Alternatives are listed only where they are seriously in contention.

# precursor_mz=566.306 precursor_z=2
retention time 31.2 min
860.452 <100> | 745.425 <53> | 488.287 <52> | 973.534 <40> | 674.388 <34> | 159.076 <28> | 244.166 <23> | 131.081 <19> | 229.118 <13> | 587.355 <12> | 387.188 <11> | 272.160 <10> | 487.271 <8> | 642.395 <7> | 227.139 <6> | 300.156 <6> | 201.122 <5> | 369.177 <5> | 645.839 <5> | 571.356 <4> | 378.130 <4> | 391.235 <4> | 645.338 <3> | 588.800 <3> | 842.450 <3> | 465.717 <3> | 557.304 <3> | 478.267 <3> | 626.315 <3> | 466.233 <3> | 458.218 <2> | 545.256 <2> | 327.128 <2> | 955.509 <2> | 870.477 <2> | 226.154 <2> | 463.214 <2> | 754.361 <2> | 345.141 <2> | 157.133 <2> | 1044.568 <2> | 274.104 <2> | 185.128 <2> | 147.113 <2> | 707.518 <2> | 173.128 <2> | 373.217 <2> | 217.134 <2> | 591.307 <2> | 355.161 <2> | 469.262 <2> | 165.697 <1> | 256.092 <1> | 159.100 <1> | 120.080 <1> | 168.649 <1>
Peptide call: SALDASVPFPK
Match confidence: very high
Modifications: none; Matched intensity: 88%; Cleavages seen: 10 of 10; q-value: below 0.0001; Protein: 3-oxoacyl-[acyl-carrier-protein] reductase FabG (fabG1, A0A0D8FXX1); Protein positions: 207-217; Residues the ladder does not order: none
Matched peaks:
147.113: y(1)
244.166: y(2)
391.235: y(3)
488.287: y(4)
587.355: y(5)
674.388: y(6)
745.425: y(7)
373.217: y(7)^2
860.452: y(8)
973.534: y(9)
487.271: y(9)^2
1044.568: y(10)
159.076: b(2)
272.160: b(3)
387.188: b(4)
545.256: b(6)
226.154: y(2)-H2O
227.139: y(2)-NH3
478.267: y(9)-H2O^2
369.177: b(4)-H2O
626.315: b(7)-H2O
131.081: a(2)
557.304: prec-H2O^2
157.133: internal AL-CO
185.128: internal AL
201.122: internal LD-CO
229.118: internal LD
256.092: internal DAS-H2O
274.104: internal DAS
300.156: internal ALD
120.080: Imm-F

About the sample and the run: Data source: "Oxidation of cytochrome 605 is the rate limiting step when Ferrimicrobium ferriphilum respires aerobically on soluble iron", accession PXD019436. Sample source (organism): Ferrimicrobium acidiphilum DSM 19497. Sample conditions: strain: DSM 19497; material: cells. Peptides were generated by digestion with trypsin. Acquisition: HCD on Orbitrap Fusion.